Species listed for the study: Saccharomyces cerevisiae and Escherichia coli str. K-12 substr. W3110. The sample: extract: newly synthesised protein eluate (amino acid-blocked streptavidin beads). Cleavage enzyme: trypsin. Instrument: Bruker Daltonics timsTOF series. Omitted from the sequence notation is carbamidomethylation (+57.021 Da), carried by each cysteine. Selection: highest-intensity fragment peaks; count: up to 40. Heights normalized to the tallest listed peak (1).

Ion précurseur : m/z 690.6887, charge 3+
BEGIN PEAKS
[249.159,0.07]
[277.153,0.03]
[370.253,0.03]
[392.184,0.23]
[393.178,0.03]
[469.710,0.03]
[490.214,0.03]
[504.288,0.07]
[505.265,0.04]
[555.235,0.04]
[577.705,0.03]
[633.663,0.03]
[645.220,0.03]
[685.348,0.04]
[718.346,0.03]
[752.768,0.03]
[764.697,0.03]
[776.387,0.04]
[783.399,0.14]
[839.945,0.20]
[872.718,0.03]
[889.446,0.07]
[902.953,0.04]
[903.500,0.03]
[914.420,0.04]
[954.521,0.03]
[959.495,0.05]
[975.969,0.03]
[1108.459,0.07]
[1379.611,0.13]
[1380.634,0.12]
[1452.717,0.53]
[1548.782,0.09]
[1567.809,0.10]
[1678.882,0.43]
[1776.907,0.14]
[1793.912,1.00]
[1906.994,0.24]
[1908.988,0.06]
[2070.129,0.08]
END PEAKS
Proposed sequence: YLDLISNDESRNTFKVR (90%)
Modified residues: none
Molecular formula: C90H144N26O30
Calculated mass: 2069.0542 Da
Mass error: -4.8 ppm
Bond coverage: 6 of 16
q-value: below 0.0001
Protein: Lysine--tRNA ligase (lysS, Q8XD57)
Organism: Escherichia coli
Neutral mass: 2069.044 Da
Order not fixed by the main ion series: S6-E9, S10-R17
Annotation: 504.288 [y8++] | 1452.717 [y12+] | 783.399 [y13++] | 1678.882 [y14+] | 839.945 [y14++] | 1793.912 [y15+] | 1906.994 [y16+] | 277.153 [b2+] | 392.184 [b3+] | 505.265 [b4+] | 718.346 [y12-NH3++] | 1548.782 [y13-NH3+] | 249.159 [a2+]